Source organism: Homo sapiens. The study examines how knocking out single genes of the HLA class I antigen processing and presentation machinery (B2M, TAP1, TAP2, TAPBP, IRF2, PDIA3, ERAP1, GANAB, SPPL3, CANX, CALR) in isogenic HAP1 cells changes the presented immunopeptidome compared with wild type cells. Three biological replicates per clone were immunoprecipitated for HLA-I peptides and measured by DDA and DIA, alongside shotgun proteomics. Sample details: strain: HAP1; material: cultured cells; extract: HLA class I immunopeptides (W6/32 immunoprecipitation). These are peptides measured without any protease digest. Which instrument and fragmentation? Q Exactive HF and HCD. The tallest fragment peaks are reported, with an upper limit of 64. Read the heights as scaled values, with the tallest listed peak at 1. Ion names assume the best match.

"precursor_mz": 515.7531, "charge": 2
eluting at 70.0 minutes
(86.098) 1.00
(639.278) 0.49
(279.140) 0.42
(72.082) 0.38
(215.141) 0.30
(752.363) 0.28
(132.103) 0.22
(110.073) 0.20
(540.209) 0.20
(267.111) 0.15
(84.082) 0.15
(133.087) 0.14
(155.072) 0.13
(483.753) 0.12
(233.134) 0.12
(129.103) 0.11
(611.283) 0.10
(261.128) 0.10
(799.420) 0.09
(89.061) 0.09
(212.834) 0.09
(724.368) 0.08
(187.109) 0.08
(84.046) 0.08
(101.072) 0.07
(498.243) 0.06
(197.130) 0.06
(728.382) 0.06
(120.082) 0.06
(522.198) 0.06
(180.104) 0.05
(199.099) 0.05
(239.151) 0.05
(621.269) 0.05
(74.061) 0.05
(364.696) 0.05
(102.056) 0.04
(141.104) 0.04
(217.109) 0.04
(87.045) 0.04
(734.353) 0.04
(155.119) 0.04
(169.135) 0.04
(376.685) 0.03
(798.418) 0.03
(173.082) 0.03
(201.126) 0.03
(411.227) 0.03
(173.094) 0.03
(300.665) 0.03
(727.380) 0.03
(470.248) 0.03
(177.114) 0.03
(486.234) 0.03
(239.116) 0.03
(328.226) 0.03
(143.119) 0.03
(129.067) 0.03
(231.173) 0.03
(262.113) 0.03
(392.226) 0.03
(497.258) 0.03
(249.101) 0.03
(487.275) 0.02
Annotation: {"132.103": "y1+", "279.140": "y2+", "392.226": "y3+", "267.111": "b2+", "540.209": "b5+", "639.278": "b6+", "752.363": "b7+", "376.685": "b7++", "215.141": "y2-CH4SO+", "261.128": "y2-H2O+", "328.226": "y3-CH4SO+", "249.101": "b2-H2O+", "522.198": "b5-H2O+", "621.269": "b6-H2O+", "734.353": "b7-H2O+", "239.116": "a2+", "611.283": "a6+", "724.368": "a7+", "483.753": "prec-CH4SO++", "72.082": "immonium V", "74.061": "immonium T", "84.046": "immonium E-H2O", "86.098": "immonium L/I", "102.056": "immonium E", "110.073": "immonium H"}
Possible sequences:
1. HEGTDVIM[Oxidation]L	0.99
Modifications: oxidation on M8; Share of listed intensity explained: 68%; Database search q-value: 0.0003; Taxon: Homo sapiens; Neutral mass: 1029.492 Da; Order taken from the database: H1-E2, G3-D5